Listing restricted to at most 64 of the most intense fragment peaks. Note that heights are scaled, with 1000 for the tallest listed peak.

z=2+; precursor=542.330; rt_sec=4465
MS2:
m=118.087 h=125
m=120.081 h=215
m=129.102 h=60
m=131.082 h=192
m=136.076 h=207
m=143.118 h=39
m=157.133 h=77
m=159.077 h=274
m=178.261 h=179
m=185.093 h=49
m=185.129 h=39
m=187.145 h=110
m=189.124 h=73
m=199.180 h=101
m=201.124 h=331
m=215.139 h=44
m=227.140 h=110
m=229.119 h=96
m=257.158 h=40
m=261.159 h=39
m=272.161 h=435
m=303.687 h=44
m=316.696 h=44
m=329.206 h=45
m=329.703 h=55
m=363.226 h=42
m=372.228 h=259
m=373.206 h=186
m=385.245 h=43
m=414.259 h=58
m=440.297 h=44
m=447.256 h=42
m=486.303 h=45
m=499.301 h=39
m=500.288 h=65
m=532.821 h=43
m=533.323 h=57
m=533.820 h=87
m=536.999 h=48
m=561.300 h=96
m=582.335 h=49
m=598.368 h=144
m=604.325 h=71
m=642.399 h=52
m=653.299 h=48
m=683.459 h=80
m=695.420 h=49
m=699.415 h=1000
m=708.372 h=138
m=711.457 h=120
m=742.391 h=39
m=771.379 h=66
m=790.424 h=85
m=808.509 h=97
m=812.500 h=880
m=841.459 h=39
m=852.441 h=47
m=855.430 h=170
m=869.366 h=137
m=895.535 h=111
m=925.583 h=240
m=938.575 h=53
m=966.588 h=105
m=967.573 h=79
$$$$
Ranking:
* SALLGRIPSAV | 0.99
Monoisotopic mass: 1082.6448 Da
Matched intensity: 57%
Bonds covered: 9 of 10
Source protein: ATP synthase F(1) complex subunit beta, mitochondrial (ATP5F1B, P06576)
Taxon: Homo sapiens
Stretches of unproven order: S1-A2
Assigned peaks: y(1) 118.087, a(2) 131.082, int. AL-CO 157.133, b(2) 159.077, int. PS 185.093, int. AL 185.129, y(2) 189.124, b(3) 272.161, y(4) 373.206, b(4) 385.245, int. LLGR 440.297, prec-H2O²⁺ 533.323, prec-NH3²⁺ 533.820, b(6) 598.368, y(6) 642.399, a(7) 683.459, y(7) 699.415, b(7) 711.457, b(8) 808.509, y(8) 812.500, b(9) 895.535, y(9) 925.583, a(10) 938.575, b(10) 966.588

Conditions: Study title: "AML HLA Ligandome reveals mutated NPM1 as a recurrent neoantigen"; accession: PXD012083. Organism: Homo sapiens. Note that the peptides were measured with no protease digestion. Fragmentation type: HCD.